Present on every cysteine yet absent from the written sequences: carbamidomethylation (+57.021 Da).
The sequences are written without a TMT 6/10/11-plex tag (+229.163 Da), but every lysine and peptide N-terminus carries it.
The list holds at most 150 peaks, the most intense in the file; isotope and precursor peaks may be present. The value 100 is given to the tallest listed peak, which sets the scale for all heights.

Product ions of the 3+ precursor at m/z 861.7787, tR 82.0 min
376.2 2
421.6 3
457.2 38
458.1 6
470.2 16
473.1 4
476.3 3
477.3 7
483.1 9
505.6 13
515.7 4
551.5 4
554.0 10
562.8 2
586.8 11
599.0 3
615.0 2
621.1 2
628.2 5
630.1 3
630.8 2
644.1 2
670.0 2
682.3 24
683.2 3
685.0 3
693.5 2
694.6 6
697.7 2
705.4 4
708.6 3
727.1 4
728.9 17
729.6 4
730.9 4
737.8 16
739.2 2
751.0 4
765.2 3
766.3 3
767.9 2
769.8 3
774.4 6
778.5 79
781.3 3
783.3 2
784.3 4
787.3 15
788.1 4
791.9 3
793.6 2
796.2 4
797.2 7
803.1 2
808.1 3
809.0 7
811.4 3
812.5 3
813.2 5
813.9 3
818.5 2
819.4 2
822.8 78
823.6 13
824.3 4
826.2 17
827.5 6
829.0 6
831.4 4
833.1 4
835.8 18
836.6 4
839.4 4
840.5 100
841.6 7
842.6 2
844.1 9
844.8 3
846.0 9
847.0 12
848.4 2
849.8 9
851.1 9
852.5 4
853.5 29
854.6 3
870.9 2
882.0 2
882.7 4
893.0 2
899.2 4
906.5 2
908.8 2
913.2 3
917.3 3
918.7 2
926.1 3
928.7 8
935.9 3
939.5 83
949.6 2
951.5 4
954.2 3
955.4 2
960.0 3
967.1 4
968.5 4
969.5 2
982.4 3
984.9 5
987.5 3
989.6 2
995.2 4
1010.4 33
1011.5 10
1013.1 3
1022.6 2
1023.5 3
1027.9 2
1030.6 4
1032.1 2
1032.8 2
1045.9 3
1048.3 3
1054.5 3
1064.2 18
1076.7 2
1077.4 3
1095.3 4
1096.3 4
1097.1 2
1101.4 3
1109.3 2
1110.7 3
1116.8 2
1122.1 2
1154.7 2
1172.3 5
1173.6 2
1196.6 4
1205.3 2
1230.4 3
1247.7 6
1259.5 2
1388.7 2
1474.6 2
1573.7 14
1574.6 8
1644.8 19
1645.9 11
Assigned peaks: 457.2 -> y4, 458.1 -> y4 iso1, 470.2 -> y8^2, 505.6 -> y9^2, 586.8 -> b10^2, 682.3 -> y6, 683.2 -> y6 iso1, 728.9 -> b13-18^2, 737.8 -> b13^2, 778.5 -> b14-18^2, 787.3 -> b5 or b14^2, 822.8 -> b15^2, 939.5 -> y8, 1010.4 -> y9, 1011.5 -> y9 iso1, 1030.6 -> b8, 1064.2 -> b19^2, 1573.7 -> b14, 1574.6 -> b14 iso1, 1644.8 -> b15, 1645.9 -> b15 iso1
Hits:
1. MLSLIGDAAASQSVAPCPQPGQR (prob. 99%)
Mass error: -0.2 ppm
Matched intensity: 45%
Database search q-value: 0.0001
Measured neutral mass: 2582.314 Da

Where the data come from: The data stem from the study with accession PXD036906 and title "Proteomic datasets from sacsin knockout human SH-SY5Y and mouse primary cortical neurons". The sample analysed here came from Mus musculus. Cleavage enzyme: trypsin. Precursor fragmentation: CID. Fragments were measured at unit resolution, so match them within 0.5 m/z.